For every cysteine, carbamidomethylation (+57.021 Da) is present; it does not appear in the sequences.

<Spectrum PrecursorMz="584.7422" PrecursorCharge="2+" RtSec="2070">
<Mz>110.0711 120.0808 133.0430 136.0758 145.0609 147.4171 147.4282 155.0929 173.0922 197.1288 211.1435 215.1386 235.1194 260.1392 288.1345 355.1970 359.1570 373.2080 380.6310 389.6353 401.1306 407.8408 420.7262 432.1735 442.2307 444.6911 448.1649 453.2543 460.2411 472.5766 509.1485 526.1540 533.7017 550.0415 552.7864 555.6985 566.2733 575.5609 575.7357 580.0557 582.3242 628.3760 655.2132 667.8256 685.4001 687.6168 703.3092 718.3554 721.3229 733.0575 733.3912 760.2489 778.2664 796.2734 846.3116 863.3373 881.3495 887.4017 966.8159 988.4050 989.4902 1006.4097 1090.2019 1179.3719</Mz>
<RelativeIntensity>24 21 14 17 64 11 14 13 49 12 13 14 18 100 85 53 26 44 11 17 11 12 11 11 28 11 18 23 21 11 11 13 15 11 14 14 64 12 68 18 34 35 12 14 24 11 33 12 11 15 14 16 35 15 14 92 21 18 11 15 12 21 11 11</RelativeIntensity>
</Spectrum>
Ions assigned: 373.2080 y4+, 460.2411 y5+, 721.3229 y7+, 881.3495 y8+, 288.1345 b2+, 448.1649 b3+, 796.2734 b6+, 1006.4097 b8+, 145.0609 y2-H2O+, 355.1970 y4-H2O+, 442.2307 y5-H2O+, 703.3092 y7-H2O+, 863.3373 y8-H2O+, 778.2664 b6-H2O+, 988.4050 b8-H2O+, 260.1392 a2+, 575.7357 parent-H2O++, 211.1435 internal-PL, 509.1485 internal-CCTS, 133.0430 imm(C(cam))
Proposed peptide: TWCCTSPLGS [99%]
PTMs: only the fixed ones; Theoretical neutral mass: 1167.4689 Da; Precursor error: +0.8 ppm; Share of listed intensity explained: 50%; Backbone bonds with an ion: 5 of 9; Order not fixed by the main ion series: T1-W2, C4-T5, P7-L8, G9-S10

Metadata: The sample: run type: standard. The experiment used HCD for fragmentation. The sample consists of synthetic peptides.